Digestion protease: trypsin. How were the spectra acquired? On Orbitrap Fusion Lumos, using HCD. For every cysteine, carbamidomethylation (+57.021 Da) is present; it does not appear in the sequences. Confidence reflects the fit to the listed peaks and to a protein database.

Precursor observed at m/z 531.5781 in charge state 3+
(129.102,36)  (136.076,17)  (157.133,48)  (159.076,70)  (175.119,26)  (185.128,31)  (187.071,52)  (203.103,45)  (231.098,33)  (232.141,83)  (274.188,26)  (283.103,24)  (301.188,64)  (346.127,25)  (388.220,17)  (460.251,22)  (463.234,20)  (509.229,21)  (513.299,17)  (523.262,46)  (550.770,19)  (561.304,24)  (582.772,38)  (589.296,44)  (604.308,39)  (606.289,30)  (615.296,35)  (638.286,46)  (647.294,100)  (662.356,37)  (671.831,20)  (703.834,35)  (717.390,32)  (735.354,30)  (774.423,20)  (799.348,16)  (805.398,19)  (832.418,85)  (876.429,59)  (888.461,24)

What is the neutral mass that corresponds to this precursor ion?
1591.712 Da. Working: subtract the proton mass 1.00728 from the m/z, then multiply by 3.

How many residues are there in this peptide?
Number of residues: 14.

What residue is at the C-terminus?
Arginine, R.

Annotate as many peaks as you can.
y11++	647.29
y2+	232.14
a2+	159.08
b2+	187.07
int AI-CO	157.13
y11-H2O++	638.29
y5+	589.30
y10++	582.77
y12++	703.83
y11-CH4SO++	615.30
y6+	717.39
int AI	185.13
y1+	175.12
y8+	888.46
y4+	460.25
y7+	774.42
y12-CH4SO++	671.83
y10-CH4SO++	550.77

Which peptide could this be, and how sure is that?
DAIEEM[Oxidation]NGKELDGR (prob. 99%)

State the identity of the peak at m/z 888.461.
m/z 888.461 is due to y8+, that is, the last 8 residues (NGKELDGR), charge 1+.